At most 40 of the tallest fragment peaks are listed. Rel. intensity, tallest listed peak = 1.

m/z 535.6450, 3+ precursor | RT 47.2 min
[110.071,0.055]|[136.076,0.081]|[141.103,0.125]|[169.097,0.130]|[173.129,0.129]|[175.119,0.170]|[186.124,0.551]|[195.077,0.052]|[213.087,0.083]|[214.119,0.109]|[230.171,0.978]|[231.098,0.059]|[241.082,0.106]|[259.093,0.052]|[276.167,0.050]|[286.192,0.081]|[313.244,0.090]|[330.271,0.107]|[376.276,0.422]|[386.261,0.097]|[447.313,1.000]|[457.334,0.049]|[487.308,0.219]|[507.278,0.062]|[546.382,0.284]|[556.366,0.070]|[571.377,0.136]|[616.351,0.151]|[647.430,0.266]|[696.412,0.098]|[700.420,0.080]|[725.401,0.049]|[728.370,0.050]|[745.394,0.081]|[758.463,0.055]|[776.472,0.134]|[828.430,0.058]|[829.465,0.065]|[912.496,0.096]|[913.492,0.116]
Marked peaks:
y_1: 376.276
y_2: 447.313
y_3: 546.382
y_4: 647.430
y_5: 776.472
y_8^2: 696.412
b_2: 214.119
b_3: 571.377
b_3^2: 286.192
b_4: 700.420
b_5: 829.465
y_5-18: 758.463
a_2: 186.124
ET-18 internal: 213.087
ET internal: 231.098
EE-18 internal: 241.082
EE internal: 259.093
VK[TMT6plex] internal: 457.334
K[TMT6plex]E internal: 487.308
K[TMT6plex]EE internal: 616.351
K[TMT6plex]EEE internal: 745.394
intact tag: 230.171
Candidates, best first:
1. NVK[TMT6plex]EEETVAK[TMT6plex], firm
Mods: a TMT 6/10/11-plex tag on K3 and a TMT 6/10/11-plex tag on K10
Precursor error: -3.4 ppm
Matched intensity: 76%
Backbone bonds with an ion: 8 of 9
Source protein: Small ribosomal subunit protein eS8A (RPS8A, P0CX39)
Taxon: Saccharomyces cerevisiae
Observed mass: 1603.913 Da
Order taken from the database: N1-V2

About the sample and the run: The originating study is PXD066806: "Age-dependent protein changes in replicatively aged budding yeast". The specimen is from Saccharomyces cerevisiae. The protease here was trypsin. The peptides were measured on Q Exactive.